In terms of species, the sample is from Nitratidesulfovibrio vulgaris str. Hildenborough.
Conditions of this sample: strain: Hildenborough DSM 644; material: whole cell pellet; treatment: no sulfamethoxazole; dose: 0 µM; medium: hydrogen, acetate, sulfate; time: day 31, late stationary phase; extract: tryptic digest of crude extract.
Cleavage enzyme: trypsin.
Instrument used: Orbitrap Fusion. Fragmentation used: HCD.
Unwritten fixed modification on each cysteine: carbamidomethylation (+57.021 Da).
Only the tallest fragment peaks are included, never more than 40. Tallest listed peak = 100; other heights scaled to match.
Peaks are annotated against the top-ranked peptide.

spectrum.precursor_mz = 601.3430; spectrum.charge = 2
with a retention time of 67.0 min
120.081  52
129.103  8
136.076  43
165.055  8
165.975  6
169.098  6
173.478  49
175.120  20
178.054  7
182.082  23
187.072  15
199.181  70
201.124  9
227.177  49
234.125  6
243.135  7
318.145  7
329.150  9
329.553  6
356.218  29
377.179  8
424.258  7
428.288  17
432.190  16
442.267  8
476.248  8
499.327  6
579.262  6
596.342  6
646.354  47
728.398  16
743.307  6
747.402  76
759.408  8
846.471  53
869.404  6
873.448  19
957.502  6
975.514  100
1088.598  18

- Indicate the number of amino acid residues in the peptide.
  It has 11 residues.

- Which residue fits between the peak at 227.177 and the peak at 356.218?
  The spacing of 129.041 matches glutamate (E), whose residue mass is 129.043.

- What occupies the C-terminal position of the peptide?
  Arginine (R).

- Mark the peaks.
  175.12 [y1], 377.18 [y3], 476.25 [y4], 646.35 [y6], 747.40 [y7], 846.47 [y8], 975.51 [y9], 1088.60 [y10], 227.18 [b2], 356.22 [b3], 957.50 [y9-18], 199.18 [a2], 201.12 [int VT], 243.14 [int LE]

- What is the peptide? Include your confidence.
    ILEVTGLVSDR | 0.99